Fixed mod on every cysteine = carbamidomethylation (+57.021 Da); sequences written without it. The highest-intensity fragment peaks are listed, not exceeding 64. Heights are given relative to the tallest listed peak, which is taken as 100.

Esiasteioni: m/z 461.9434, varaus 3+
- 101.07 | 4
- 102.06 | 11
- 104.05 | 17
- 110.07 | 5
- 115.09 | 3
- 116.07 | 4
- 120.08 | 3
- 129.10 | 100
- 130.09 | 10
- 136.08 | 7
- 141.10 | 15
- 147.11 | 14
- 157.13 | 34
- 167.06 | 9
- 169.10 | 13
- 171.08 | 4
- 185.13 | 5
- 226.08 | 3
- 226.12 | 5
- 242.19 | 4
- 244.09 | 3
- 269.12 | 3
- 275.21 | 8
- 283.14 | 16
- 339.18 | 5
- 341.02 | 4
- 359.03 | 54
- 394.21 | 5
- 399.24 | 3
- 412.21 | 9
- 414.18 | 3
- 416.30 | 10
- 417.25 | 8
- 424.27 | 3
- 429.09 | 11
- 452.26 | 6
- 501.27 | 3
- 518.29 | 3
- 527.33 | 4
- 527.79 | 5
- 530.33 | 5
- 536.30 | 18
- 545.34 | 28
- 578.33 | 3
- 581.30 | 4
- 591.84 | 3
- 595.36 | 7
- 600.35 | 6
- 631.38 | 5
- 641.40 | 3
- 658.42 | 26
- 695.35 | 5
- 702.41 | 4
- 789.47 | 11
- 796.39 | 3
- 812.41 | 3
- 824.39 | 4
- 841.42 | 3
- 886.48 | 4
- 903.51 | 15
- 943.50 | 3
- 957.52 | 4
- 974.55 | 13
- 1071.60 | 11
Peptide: ALKPANMLERLK, probability 99%
Mods: none | Elemental formula: C61H110N18O16S | Monoisotopic mass: 1382.8068 Da | Precursor error: +1.1 ppm | Matched intensity: 67% | Cleavages seen: 9 of 11 | Organism: Mus musculus | Observed mass: 1382.808 Da | Order not fixed by the main ion series: A1-L2, R10-L11
Matched peaks: [(147.11, "y1"), (416.30, "y3"), (545.34, "y4"), (658.42, "y5"), (789.47, "y6"), (903.51, "y7"), (452.26, "y7++"), (974.55, "y8"), (1071.60, "y9"), (536.30, "y9++"), (600.35, "y10++"), (185.13, "b2"), (595.36, "b6"), (129.10, "y1-H2O"), (130.09, "y1-NH3"), (242.19, "y2-H2O"), (527.33, "y4-H2O"), (641.40, "y5-NH3"), (886.48, "y7-NH3"), (957.52, "y8-NH3"), (527.79, "y9-NH3++"), (591.84, "y10-NH3++"), (578.33, "b6-NH3"), (157.13, "a2"), (141.10, "int(PA-CO)"), (169.10, "int(PA)"), (283.14, "int(PAN)"), (399.24, "int(LER)"), (414.18, "int(PANM)"), (102.06, "imm. E"), (104.05, "imm. M")]
Further peaks fit a co-eluting peptide: QARLENELSTALQDKK, 4+, precursor 461.75. Ions: y2 275.21, y4 518.29, y5 631.38, y6 702.41, b7 841.42

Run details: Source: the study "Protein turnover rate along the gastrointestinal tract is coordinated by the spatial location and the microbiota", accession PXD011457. The sample analysed here came from Mus musculus. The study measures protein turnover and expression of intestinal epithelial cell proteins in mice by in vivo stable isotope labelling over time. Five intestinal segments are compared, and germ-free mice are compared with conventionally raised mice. Recorded for this sample: fraction: SAX fraction pH 11. The peptides come from proteins digested with trypsin. Spectra were acquired by HCD fragmentation.